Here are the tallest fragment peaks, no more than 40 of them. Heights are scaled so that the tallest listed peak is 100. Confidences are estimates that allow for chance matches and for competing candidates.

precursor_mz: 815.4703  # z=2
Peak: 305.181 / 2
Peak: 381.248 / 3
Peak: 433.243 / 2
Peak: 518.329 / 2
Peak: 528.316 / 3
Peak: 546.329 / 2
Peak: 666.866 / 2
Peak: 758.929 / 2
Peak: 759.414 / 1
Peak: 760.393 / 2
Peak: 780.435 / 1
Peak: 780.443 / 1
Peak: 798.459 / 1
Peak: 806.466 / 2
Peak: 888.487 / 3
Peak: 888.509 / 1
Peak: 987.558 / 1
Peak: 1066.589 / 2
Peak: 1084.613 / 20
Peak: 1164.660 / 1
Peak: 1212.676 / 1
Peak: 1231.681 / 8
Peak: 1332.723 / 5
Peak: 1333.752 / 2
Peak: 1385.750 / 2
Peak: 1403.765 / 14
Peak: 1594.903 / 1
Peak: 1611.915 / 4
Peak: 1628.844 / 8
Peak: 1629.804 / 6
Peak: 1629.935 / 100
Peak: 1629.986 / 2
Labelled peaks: y3 +TGK 305.18, y7 760.39, y8 +K 888.49, y9 +V 987.56, y10 +P 1084.61, y11 +F 1231.68, y12 +T 1332.72, y12++ 666.87, y13 +A 1403.77, y14++ +I 758.93, b5 546.33, b11 1212.68, y10-H2O 1066.59, y13-H2O 1385.75, b4-H2O 381.25, b5-H2O 528.32, parent-H2O++ 806.47, parent 1629.94, internal-IATF 433.24
Peptide: LIATFPVKNNNITGK (secure)
Modifications: none | Explained intensity: 84% | Bond coverage: 10 of 14 | From protein: Uncharacterized protein (D1632_13190, A0A3M7L745) | Protein positions: 61-75

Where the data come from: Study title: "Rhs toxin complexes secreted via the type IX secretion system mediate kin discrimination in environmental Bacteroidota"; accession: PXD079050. Sampled organism(s): Chryseobacterium nematophagum. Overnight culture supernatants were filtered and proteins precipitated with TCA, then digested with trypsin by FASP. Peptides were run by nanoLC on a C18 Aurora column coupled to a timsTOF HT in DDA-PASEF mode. Experimental condition: material: culture supernatant (secreted proteins); time: overnight culture; extract: TCA precipitation. Proteins were proteolysed with trypsin. Spectra were acquired on timsTOF HT.